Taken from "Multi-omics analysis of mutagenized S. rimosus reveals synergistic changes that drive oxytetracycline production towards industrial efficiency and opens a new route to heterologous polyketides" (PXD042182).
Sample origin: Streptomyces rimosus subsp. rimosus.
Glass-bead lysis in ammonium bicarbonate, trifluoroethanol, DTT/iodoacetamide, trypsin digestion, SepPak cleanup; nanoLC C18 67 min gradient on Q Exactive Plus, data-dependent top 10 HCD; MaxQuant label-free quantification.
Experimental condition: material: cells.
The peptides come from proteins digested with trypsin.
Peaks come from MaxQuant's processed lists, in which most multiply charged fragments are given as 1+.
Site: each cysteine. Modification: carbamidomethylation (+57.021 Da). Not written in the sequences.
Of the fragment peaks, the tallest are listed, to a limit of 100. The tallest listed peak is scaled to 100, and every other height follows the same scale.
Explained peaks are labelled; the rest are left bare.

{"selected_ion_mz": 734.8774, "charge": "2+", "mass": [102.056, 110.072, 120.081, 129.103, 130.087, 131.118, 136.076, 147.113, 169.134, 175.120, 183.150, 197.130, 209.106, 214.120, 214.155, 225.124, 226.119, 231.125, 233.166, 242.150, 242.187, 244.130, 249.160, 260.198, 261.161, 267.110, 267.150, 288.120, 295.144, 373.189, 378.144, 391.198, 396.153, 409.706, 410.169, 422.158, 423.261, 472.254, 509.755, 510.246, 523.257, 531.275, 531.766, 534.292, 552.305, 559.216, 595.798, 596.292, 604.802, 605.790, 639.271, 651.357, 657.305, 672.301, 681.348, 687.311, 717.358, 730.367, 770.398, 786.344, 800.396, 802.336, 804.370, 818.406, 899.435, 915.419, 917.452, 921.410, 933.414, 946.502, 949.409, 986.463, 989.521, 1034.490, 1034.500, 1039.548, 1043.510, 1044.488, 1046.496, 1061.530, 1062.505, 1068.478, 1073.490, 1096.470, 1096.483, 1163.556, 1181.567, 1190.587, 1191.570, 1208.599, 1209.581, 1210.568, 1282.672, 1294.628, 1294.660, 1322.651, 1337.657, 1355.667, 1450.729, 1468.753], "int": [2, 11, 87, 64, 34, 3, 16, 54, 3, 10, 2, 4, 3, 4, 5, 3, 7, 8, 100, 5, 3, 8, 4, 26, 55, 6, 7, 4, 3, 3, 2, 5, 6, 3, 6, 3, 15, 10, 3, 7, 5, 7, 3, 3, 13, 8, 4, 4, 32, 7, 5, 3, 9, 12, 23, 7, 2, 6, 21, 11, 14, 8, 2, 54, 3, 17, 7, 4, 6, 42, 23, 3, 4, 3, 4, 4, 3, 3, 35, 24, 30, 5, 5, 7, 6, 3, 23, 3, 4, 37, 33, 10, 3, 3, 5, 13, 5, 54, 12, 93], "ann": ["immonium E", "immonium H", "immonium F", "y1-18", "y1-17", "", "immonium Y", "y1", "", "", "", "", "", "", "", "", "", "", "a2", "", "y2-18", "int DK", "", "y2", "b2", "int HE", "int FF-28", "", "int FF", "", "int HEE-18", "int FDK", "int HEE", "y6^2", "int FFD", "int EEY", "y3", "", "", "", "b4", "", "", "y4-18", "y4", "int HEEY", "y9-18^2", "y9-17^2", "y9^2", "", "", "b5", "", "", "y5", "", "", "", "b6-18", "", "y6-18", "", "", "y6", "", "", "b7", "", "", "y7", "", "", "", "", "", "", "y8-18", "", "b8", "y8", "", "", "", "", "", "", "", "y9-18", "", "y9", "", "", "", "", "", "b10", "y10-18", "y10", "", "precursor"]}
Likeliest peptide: LFFDKHEEYLK [firm]
Theoretical neutral mass: 1467.7398 Da
Bond coverage: 10 of 10
Neutral mass: 1467.740 Da
Stretches of unproven order: none